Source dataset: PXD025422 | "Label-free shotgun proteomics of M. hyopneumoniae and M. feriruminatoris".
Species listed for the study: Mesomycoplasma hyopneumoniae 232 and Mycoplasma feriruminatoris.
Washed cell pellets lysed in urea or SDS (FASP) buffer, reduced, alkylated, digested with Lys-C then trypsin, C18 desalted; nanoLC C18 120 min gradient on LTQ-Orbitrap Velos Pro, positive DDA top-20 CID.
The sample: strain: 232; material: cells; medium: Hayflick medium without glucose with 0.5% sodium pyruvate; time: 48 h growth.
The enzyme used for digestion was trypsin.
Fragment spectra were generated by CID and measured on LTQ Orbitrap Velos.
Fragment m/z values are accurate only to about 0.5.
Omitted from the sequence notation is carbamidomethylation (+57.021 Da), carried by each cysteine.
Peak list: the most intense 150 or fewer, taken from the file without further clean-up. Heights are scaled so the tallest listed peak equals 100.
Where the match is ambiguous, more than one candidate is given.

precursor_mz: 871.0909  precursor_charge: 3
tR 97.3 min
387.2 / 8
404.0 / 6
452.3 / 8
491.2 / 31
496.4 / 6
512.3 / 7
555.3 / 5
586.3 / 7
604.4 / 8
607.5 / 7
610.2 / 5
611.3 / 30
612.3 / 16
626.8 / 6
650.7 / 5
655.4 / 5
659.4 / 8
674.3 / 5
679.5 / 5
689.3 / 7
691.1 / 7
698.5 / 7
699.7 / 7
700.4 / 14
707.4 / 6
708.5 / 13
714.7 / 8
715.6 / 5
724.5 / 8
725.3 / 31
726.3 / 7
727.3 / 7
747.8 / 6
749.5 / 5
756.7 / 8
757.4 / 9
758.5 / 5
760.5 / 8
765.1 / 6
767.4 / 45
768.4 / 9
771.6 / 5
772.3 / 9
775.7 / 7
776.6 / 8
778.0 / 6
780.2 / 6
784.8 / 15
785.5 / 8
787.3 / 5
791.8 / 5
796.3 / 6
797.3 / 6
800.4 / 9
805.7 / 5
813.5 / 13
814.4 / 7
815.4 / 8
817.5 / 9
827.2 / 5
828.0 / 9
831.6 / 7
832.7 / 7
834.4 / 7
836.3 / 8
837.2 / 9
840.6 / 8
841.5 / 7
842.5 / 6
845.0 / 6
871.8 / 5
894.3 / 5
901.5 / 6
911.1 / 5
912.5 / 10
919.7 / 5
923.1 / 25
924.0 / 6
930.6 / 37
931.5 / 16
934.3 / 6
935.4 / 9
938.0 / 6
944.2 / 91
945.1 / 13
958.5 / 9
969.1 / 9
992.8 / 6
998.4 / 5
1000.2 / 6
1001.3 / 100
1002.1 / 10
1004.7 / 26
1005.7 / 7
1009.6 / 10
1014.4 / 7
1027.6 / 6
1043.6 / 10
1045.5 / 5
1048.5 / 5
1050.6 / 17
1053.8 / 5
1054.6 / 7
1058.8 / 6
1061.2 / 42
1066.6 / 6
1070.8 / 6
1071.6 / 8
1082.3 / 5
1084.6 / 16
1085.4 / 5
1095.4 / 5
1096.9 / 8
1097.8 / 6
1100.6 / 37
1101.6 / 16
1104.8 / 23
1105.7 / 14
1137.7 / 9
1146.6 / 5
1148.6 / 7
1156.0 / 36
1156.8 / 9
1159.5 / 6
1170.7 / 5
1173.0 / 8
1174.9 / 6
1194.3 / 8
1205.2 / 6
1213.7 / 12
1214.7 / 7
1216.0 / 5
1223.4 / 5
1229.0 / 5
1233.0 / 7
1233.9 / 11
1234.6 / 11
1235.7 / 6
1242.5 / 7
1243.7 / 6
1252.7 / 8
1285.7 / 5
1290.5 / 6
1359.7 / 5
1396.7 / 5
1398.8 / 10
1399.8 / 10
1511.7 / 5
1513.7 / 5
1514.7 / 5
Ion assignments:
mz,ion
1001.3,y_17^2
944.2,y_16^2
767.4,y_6
1061.2,b_19^2
930.6,y_7
1100.6,y_9
1156.0,y_20^2
491.2,y_4
725.3,b_7
611.3,b_6
1004.7,b_18^2
923.1,b_17^2
1104.8,b_20^2
1050.6,y_18^2
1101.6,y_9 M+1
931.5,y_7 M+1
784.8,b_15^2
1213.7,y_10
912.5,y_7-H2O
1043.6,y_8
768.4,y_6 M+1
387.2,y_3-NH3
756.7,b_14^2
604.4,y_5
512.3,b_5
586.3,y_5-H2O
726.3,b_7 M+1
1214.7,y_10 M+1
707.4,b_7-H2O
1511.7,b_14
Interpretation: DGEPIVNPSQDM[Oxidation]VLGLYYLSQEK (confidence 99%)
PTMs: oxidation on M12
Chemical formula: C115H179N27O40S
Theoretical neutral mass: 2610.2523 Da
Bond coverage: 12 of 22
Protein match: DNA-directed RNA polymerase subunit beta' (rpoC, Q5ZZS2)
Neutral mass: 2610.251 Da
Order not shown by the fragments: D1-E3, P4-I5, P8-V13, Q21-K23